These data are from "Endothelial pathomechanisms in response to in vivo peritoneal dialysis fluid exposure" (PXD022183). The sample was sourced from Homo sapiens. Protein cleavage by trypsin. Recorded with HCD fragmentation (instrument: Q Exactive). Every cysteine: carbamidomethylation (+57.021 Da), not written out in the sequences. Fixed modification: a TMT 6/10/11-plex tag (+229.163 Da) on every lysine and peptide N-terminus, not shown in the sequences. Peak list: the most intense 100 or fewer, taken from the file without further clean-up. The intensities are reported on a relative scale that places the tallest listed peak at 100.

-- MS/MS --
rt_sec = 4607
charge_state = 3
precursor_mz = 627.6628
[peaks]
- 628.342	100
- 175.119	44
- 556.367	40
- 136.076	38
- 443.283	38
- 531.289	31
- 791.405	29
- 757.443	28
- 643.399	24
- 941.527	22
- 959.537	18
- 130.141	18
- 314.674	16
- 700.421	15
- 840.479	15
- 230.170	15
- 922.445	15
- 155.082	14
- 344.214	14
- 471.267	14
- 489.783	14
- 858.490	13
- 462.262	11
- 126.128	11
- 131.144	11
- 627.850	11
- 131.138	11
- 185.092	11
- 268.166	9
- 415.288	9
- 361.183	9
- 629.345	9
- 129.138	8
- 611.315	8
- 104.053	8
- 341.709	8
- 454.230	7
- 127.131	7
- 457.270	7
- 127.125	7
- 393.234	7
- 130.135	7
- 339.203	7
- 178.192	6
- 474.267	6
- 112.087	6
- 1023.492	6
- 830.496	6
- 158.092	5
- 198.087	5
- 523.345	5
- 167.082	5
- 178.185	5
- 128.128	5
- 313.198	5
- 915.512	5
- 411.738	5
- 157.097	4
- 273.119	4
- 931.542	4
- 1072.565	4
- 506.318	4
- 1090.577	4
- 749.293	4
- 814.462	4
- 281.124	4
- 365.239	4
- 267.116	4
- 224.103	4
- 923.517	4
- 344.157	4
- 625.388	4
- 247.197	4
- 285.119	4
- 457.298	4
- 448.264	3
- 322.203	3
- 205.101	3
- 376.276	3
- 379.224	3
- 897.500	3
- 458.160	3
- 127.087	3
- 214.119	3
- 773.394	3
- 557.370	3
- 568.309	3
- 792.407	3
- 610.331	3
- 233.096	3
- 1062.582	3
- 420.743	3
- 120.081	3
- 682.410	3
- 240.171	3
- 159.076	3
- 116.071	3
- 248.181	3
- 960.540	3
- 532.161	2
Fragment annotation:
175.119	y1
361.183	y3
474.267	y4
531.289	y5
314.674	y6++
791.405	y7
922.445	y8
1023.492	y9
344.214	b1
443.283	b2
556.367	b3
643.399	b4
700.421	b5
757.443	b6
858.490	b7
959.537	b8
1090.577	b9
158.092	y1-NH3
273.119	y2-NH3
344.157	y3-NH3
610.331	y6-H2O
611.315	y6-NH3
773.394	y7-H2O
625.388	b4-H2O
682.410	b5-H2O
840.479	b7-H2O
941.527	b8-H2O
1072.565	b9-H2O
415.288	a2
830.496	a7
931.542	a8
1062.582	a9
127.087	internal PG-CO
155.082	internal PG
159.076	internal GT
205.101	internal TM-CO
233.096	internal TM
268.166	internal PGI
339.203	internal PGIA
454.230	internal PGIAD
104.053	M immonium
112.087	R-NH3 immonium
136.076	Y immonium
230.170	intact tag
126.128	reporter ion
127.125	reporter ion
127.131	reporter ion
128.128	reporter ion
129.138	reporter ion
130.135	reporter ion
130.141	reporter ion
131.138	reporter ion
131.144	reporter ion
557.370	b3 isotope
792.407	y7 isotope
960.540	b8 isotope
Candidate sequences: {"NVLSGGTTMYPGIADR": 0.99}
Mods: only the fixed ones
Mass error: +0.0 ppm
Explained intensity: 67%
Backbone bonds with an ion: 14 of 15
Measured neutral mass: 1879.967 Da
Specificity: one end was not made by the enzyme
Stretches of unproven order: A14-D15